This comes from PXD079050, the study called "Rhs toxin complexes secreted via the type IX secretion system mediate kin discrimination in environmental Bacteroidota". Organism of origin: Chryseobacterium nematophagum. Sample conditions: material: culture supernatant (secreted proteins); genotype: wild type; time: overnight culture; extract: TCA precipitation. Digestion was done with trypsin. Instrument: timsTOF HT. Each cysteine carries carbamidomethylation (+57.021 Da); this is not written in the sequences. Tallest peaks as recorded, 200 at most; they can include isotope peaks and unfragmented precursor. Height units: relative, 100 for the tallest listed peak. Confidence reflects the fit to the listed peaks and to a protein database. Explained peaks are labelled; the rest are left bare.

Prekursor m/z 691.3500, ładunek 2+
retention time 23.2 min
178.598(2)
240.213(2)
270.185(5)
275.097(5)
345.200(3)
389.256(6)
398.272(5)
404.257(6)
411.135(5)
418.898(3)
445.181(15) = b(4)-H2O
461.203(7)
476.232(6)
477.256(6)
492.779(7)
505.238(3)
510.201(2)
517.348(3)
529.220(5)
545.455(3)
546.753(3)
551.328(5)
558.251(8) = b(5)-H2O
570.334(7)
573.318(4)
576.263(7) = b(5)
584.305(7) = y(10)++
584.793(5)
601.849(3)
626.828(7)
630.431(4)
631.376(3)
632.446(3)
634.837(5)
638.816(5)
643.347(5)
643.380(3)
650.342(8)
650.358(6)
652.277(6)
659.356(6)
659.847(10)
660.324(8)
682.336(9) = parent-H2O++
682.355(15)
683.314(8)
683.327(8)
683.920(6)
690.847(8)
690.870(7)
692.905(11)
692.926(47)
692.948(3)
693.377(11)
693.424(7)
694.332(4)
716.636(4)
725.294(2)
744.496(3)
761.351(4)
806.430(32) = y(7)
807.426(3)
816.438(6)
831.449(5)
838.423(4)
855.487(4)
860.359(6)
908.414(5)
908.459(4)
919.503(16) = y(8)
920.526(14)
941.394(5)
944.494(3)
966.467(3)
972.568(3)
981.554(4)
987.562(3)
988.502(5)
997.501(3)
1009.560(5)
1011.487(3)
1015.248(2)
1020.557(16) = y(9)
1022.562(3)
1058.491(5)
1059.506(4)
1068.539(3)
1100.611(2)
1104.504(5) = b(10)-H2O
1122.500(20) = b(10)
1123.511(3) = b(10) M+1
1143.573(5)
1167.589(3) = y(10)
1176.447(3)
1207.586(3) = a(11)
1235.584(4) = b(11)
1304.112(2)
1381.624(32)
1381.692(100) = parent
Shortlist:
- DVM[Oxidation]TISSKEN[Deamidated]LK 0.55
Observed mass: 1380.685 Da